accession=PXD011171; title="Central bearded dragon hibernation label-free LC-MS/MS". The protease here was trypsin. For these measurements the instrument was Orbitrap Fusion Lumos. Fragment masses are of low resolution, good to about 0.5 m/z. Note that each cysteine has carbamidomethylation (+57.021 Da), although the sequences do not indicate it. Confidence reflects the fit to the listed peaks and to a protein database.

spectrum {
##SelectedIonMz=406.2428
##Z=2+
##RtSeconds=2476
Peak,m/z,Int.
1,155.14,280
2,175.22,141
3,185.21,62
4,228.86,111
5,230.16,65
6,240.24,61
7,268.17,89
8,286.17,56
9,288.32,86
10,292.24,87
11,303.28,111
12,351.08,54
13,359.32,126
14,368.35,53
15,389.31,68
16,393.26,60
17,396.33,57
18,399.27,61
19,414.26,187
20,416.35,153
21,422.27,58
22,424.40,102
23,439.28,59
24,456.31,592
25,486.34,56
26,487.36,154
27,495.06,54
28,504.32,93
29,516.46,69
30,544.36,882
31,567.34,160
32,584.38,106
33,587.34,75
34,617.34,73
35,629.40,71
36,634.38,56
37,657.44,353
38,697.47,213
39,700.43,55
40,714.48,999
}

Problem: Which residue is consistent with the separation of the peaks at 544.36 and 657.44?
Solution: Observed difference: 113.08. Matching residue: leucine or isoleucine (L/I). Residue mass: 113.08.

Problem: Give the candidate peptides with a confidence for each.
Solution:
1. PGIGAIGAR, 0.99

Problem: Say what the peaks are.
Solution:
m/z 714.48: y8
m/z 544.36: y6
m/z 657.44: y7
m/z 155.14: b2
m/z 697.47: y8-NH3
m/z 487.36: y5
m/z 416.35: y4
m/z 175.22: y1
m/z 303.28: y3
m/z 268.17: b3
m/z 240.24: a3
m/z 399.27: y4-NH3
m/z 396.33: b5
m/z 286.17: y3-NH3
m/z 368.35: a5